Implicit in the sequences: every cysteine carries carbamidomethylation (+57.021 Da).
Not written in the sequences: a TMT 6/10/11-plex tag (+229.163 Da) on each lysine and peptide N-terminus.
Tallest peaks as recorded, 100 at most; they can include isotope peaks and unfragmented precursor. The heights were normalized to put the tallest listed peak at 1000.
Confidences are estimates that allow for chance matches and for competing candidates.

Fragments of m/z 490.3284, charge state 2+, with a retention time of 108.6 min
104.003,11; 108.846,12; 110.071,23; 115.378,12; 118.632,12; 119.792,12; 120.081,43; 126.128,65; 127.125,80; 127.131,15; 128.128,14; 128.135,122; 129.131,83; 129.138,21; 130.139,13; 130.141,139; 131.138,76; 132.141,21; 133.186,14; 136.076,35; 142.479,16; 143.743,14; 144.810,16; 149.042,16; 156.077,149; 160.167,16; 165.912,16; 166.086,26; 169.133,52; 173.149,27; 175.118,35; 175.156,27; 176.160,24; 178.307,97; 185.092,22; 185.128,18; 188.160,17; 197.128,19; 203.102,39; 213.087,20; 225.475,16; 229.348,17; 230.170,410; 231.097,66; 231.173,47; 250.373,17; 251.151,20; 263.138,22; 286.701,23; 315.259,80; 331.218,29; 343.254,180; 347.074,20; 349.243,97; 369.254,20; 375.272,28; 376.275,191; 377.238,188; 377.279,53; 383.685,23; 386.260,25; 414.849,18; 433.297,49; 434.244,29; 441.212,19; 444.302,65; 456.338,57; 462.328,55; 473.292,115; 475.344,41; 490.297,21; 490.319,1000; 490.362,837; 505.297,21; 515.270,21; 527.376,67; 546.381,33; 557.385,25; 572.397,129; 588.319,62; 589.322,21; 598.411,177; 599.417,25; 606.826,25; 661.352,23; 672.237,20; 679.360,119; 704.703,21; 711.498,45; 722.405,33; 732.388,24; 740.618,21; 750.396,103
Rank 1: LLAAILH
How sure: strong, 85%
Lower-ranked matches: ILAAILH [very weak, 10%]
I/L variants: identical fragment masses.
Mods: only the fixed ones | Chemical formula: C44[13C]4H83N10[15N]O10 | Error: -0.7 ppm | Intensity explained: 30% | Bonds covered: 6 of 6 | Measured neutral mass: 978.642 Da | Residues the ladder does not order: none
Interpreted peaks for the leading candidate:
m/z 110.071: imm(H)
m/z 126.128: reporter
m/z 127.125: reporter
m/z 127.131: reporter
m/z 128.128: reporter
m/z 128.135: reporter
m/z 129.131: reporter
m/z 129.138: reporter
m/z 130.139: reporter
m/z 130.141: reporter
m/z 131.138: reporter
m/z 132.141: reporter+i
m/z 156.077: y1
m/z 230.170: tag ion
m/z 231.173: tag ion+i
m/z 251.151: y2-H2O
m/z 315.259: a1
m/z 343.254: b1
m/z 456.338: b2
m/z 527.376: b3
m/z 598.411: b4
m/z 599.417: b4+i
m/z 711.498: b5

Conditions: This one is from Mus musculus. For digestion, trypsin was used. Fragment spectra were generated by HCD and measured on Orbitrap Fusion Lumos.